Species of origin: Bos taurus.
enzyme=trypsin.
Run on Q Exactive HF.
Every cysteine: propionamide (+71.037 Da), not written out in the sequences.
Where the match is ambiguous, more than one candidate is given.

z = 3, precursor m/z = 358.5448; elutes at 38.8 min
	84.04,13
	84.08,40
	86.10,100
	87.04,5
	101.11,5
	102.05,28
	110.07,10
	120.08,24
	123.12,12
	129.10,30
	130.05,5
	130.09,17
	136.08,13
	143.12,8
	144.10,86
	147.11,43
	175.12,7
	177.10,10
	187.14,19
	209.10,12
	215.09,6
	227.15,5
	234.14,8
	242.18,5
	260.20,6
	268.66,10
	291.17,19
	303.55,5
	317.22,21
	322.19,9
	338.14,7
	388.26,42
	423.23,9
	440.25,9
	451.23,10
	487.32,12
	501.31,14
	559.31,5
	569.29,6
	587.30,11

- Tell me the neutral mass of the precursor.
  1072.613 Da, found by subtracting 1.00728 from the m/z and multiplying the difference by 3.

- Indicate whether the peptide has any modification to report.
  The answer is no.

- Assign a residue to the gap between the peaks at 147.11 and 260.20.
  Difference 113.09, in line with leucine or isoleucine (L/I) (residue mass 113.08).

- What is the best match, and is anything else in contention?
  KIDTEVAGLK, 99%

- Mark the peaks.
  imm(E-H2O) at 84.04 | imm(K-NH3) at 84.08 | imm(L/I) at 86.10 | a1 at 101.11 | imm(E) at 102.05 | y1-H2O at 129.10 | y1-NH3 at 130.09 | y1 at 147.11 | b2 at 242.18 | y2 at 260.20 | y3 at 317.22 | y4 at 388.26 | b4-H2O at 440.25 | y5 at 487.32 | a5 at 559.31 | b5-H2O at 569.29 | b5 at 587.30

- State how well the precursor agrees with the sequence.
  The calculated m/z is 358.5449, so the error is -0.2 ppm.

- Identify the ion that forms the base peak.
  m/z 86.10 is imm(L/I): the immonium ion of leucine or isoleucine.

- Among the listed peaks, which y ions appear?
  y1, y2, y3, y4 and y5.